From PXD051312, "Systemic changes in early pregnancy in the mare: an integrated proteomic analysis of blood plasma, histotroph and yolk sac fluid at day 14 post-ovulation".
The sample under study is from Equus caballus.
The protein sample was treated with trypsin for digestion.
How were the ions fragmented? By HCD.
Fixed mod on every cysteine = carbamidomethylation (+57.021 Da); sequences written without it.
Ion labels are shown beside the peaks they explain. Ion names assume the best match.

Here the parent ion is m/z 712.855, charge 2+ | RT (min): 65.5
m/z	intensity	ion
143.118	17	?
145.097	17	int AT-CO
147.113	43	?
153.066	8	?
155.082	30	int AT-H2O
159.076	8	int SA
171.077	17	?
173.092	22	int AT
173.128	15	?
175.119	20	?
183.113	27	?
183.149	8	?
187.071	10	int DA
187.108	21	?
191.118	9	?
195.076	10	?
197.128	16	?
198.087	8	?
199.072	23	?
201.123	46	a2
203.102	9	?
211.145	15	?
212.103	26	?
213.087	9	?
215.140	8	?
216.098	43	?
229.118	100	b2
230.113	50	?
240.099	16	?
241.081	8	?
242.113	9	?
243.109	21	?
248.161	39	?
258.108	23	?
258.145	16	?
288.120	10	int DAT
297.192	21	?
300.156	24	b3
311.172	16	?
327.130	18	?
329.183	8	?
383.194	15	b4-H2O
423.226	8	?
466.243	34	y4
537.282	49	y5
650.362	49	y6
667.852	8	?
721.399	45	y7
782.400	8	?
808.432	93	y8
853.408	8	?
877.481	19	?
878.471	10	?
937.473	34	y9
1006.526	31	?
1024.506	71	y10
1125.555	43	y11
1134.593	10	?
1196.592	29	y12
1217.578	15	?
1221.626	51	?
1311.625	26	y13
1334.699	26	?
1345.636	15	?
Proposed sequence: IDATSESALASRFG
ID confidence: almost certain
Lower-ranked matches: nothing close
Formula: C60H97N17O23; Backbone bonds with an ion: 10 of 13; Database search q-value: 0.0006; Organism: Equus caballus; Neutral mass: 1423.695 Da; Termini: one end was not made by the enzyme